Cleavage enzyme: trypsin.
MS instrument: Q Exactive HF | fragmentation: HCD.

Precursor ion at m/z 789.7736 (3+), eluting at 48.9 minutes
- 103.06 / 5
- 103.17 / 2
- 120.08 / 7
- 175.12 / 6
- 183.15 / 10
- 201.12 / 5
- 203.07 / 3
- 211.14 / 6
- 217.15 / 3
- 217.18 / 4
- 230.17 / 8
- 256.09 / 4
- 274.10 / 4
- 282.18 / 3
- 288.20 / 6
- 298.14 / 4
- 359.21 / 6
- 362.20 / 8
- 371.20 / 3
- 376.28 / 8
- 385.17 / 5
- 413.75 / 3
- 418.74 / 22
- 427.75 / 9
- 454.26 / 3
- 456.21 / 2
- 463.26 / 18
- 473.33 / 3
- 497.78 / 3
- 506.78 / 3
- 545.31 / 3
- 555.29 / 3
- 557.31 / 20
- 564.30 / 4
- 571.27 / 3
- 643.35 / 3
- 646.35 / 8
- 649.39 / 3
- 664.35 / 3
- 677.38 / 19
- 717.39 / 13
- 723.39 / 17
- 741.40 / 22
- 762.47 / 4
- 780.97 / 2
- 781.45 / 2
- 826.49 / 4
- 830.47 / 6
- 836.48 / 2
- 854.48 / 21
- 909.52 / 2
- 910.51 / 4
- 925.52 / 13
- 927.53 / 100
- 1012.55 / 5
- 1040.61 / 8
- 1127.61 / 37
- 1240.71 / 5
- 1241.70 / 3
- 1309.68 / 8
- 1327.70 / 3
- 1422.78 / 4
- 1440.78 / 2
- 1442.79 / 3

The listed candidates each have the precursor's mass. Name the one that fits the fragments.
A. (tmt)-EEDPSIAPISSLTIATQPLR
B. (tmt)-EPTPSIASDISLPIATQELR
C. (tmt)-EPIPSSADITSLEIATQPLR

Answer B: (tmt)-EPTPSIASDISLPIATQELR. The counts of b and y ions that match are 3 for A, 17 for B and 7 for C.

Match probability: 0.99
What each peak is:
y1+	175.12
internal LP-CO	183.15
internal SI	201.12
internal SD	203.07
internal LP	211.14
intact tag	230.17
internal ASD-H2O	256.09
internal ASD	274.10
internal PIA	282.18
y2+	288.20
b1+	359.21
y4+	545.31
b3+	557.31
internal PSIASD	571.27
y5+	646.35
y6+	717.39
b5-H2O+	723.39
b5+	741.40
a6+	826.49
y7+	830.47
b6-H2O+	836.48
b6+	854.48
y8-H2O+	909.52
y8-NH3+	910.51
b7+	925.52
y8+	927.53
b8+	1012.55
y9+	1040.61
b11-H2O+	1309.68
b11+	1327.70
b12+	1440.78
y13+	1442.79